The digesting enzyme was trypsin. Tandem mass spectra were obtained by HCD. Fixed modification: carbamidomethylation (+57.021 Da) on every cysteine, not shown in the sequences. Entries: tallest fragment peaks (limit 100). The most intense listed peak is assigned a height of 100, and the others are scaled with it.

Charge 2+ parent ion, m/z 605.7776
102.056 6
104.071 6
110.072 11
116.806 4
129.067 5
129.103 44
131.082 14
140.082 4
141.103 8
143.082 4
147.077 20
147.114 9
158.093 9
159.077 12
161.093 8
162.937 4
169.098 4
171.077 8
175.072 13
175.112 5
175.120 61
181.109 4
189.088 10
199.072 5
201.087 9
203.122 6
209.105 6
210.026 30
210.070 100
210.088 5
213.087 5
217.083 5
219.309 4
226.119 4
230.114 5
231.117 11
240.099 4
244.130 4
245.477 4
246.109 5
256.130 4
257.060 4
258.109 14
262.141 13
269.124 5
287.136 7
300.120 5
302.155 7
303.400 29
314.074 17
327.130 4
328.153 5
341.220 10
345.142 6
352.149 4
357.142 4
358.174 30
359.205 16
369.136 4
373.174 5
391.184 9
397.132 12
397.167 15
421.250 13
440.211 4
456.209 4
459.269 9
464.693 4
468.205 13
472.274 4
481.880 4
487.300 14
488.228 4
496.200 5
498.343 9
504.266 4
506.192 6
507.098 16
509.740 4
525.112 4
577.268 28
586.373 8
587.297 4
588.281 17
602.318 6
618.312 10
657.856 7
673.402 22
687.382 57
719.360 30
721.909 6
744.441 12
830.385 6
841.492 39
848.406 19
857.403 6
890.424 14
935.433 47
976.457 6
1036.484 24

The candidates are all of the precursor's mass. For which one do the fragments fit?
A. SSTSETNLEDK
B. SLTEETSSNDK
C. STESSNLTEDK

Choose A, SSTSETNLEDK. Compare the matched b and y ions: 10 for A, 2 for B and 5 for C.

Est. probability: 0.99
Peak annotations: 102.056: imm E, 129.103: y1-H2O, 147.077: a2, 147.114: y1, 175.072: b2, 244.130: y2-H2O, 258.109: b3-H2O, 262.141: y2, 345.142: b4-H2O, 373.174: y3-H2O, 391.184: y3, 504.266: y4, 509.740: y9-H2O^2+, 618.312: y5, 719.360: y6, 830.385: y7-H2O, 848.406: y7, 935.433: y8, 1036.484: y9